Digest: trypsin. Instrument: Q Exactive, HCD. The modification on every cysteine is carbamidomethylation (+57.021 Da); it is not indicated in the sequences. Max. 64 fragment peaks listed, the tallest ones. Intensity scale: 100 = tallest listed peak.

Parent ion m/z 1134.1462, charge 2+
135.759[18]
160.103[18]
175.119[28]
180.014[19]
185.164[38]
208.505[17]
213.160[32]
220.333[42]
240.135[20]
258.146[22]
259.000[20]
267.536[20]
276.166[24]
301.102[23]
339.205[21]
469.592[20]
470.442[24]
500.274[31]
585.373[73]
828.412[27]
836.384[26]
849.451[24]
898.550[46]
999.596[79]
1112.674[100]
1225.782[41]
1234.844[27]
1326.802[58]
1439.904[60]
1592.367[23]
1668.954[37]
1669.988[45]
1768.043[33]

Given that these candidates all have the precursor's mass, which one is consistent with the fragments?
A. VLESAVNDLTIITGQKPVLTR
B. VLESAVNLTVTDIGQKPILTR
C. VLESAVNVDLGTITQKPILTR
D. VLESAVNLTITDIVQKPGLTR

Answer: A

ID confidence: 0.90
Assigned peaks:
175.119,y1 +R
276.166,y2 +T
585.373,y5 +PVL
898.550,y8 +GQK
999.596,y9 +T
1112.674,y10 +I
1225.782,y11 +I
1326.802,y12 +T
1439.904,y13 +L
1668.954,y15 +ND
1768.043,y16 +V
213.160,b2 +VL
500.274,b5 +ESA
828.412,b8 +VND
185.164,a2
240.135,internal SAV-H2O
258.146,internal SAV